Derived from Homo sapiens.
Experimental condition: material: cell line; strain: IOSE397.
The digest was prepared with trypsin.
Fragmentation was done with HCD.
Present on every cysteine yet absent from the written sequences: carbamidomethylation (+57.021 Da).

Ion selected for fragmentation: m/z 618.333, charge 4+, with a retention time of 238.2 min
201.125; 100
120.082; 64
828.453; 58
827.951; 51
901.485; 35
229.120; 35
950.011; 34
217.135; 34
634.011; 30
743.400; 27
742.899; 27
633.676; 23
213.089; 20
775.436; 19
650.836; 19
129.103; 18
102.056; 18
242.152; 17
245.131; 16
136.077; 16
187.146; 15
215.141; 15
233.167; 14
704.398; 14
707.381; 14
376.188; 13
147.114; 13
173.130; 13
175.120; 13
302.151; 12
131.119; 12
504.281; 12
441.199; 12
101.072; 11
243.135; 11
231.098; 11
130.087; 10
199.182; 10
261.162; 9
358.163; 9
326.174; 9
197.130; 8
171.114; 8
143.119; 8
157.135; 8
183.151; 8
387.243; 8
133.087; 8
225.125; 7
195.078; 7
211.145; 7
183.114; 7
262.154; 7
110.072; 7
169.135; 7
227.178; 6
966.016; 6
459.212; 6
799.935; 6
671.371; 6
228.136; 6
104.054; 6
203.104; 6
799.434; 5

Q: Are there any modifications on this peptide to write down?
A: No modification to report.

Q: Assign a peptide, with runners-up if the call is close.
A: DLETLPFGIALPIRDAIYHCR 0.99

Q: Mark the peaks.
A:
102.056 → imm. E
110.072 → imm. H
120.082 → imm. F
136.077 → imm. Y
143.119 → int(GI-CO)
171.114 → int(GI)
175.120 → y1
183.151 → int(LP-CO)
187.146 → int(TL-CO)
197.130 → int(TL-H2O)
201.125 → a2
203.104 → int(ET-CO)
211.145 → int(LP)
213.089 → int(ET-H2O)
215.141 → int(TL)
217.135 → int(PF-CO)
225.125 → int(LE-H2O)
229.120 → b2
231.098 → int(ET)
242.152 → int(GIA)
243.135 → int(LE)
245.131 → int(PF)
302.151 → int(PFG)
358.163 → b3
441.199 → b4-H2O
459.212 → b4
633.676 → y16^3+
634.011 → y16^3+ iso1
650.836 → y10^2+
671.371 → y17^3+
707.381 → y11^2+
742.899 → y12^2+
743.400 → y12^2+ iso1
799.434 → y13^2+
799.935 → y13^2+ iso1
827.951 → y14^2+
828.453 → y14^2+ iso1
901.485 → y15^2+
950.011 → y16^2+